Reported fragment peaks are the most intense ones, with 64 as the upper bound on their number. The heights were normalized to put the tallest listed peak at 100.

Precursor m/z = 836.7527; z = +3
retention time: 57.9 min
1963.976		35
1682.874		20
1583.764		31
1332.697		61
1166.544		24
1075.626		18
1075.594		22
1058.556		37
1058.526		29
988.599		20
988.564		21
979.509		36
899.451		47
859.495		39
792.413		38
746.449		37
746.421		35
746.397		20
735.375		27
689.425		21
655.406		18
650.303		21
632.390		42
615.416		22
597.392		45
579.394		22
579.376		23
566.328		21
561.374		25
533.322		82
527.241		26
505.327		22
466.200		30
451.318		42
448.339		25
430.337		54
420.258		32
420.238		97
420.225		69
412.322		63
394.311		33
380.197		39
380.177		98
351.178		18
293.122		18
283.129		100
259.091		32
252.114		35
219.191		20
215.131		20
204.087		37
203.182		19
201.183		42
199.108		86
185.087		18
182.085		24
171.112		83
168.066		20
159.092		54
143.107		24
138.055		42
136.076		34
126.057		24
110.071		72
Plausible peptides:
* [+304.2054]-DIVGGLESWAHNVDPSFPTY - 99%
PTMs: an iTRAQ 8-plex tag on the N-terminus; Monoisotopic mass: 2507.2276 Da; Matched intensity: 42%; Cleavages seen: 15 of 19; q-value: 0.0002; Precursor neutral mass: 2507.236 Da
Fragment ions:
1963.976		35 b16-H2O
1682.874		20 b13
1583.764		31 unknown
1332.697		61 b10
1166.544		24 unknown
1075.626		18 unknown
1075.594		22 b8
1058.556		37 unknown
1058.526		29 unknown
988.599		20 unknown
988.564		21 b7
979.509		36 unknown
899.451		47 b14(2+)
859.495		39 unknown
792.413		38 b12(2+)
746.449		37 unknown
746.421		35 b5
746.397		20 unknown
735.375		27 b11(2+)
689.425		21 b4
655.406		18 unknown
650.303		21 unknown
632.390		42 b3
615.416		22 unknown
597.392		45 unknown
579.394		22 unknown
579.376		23 unknown
566.328		21 unknown
561.374		25 unknown
533.322		82 b2
527.241		26 y4
505.327		22 a2
466.200		30 int HNVD
451.318		42 unknown
448.339		25 unknown
430.337		54 unknown
420.258		32 unknown
420.238		97 b1
420.225		69 unknown
412.322		63 unknown
394.311		33 unknown
380.197		39 unknown
380.177		98 y3
351.178		18 int HNV
293.122		18 unknown
283.129		100 y2
259.091		32 unknown
252.114		35 unknown
219.191		20 unknown
215.131		20 unknown
204.087		37 unknown
203.182		19 unknown
201.183		42 unknown
199.108		86 unknown
185.087		18 unknown
182.085		24 unknown
171.112		83 unknown
168.066		20 unknown
159.092		54 imm(W)
143.107		24 unknown
138.055		42 unknown
136.076		34 imm(Y)
126.057		24 unknown
110.071		72 imm(H)

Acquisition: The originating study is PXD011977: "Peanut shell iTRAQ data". The biological material was derived from Arachis hypogaea. Enzyme used for proteolysis: trypsin. The peptides were measured on TripleTOF 5600.